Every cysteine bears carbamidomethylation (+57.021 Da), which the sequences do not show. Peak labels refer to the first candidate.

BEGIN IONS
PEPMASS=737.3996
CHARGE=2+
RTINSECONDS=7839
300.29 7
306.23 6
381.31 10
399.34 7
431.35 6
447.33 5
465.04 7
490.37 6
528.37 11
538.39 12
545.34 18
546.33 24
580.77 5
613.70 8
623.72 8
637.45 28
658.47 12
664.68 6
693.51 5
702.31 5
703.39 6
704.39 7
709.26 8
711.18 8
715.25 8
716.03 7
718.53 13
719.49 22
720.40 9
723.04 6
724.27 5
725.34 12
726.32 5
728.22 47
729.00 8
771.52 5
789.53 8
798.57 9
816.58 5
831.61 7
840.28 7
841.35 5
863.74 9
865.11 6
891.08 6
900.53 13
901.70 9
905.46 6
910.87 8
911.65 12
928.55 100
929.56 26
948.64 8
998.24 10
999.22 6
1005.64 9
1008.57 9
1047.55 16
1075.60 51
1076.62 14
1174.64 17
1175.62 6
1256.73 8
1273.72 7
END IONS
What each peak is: 490.37 y4; 718.53 y6; 831.61 y7; 928.55 y8; 1075.60 y9; 538.39 y9++; 1174.64 y10; 1273.72 y11; 637.45 y11++; 300.29 b3; 399.34 b4; 546.33 b5; 1256.73 y11-NH3; 381.31 b4-H2O; 528.37 b5-H2O; 728.22 precursor-H2O++; 929.56 y8 isotope; 1076.62 y9 isotope; 1175.62 y10 isotope
Top candidate: EAVVFPIEVDLSR
Posterior probability: 0.99
Lower-ranked matches: none in contention
Modified residues: none
Molecular formula: C67H108N16O21
Calculated mass: 1472.7875 Da
Error: -1.9 ppm
Matched intensity: 52%
Bonds covered: 7 of 12
Neutral mass: 1472.785 Da

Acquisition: Source organism: Magallana gigas. The sample: material: gill mitochondria; extract: phosphoprotein-enriched mitochondrial proteins. Proteins were digested with trypsin. Fragmentation = CID. Fragment masses are of low resolution, good to about 0.5 m/z.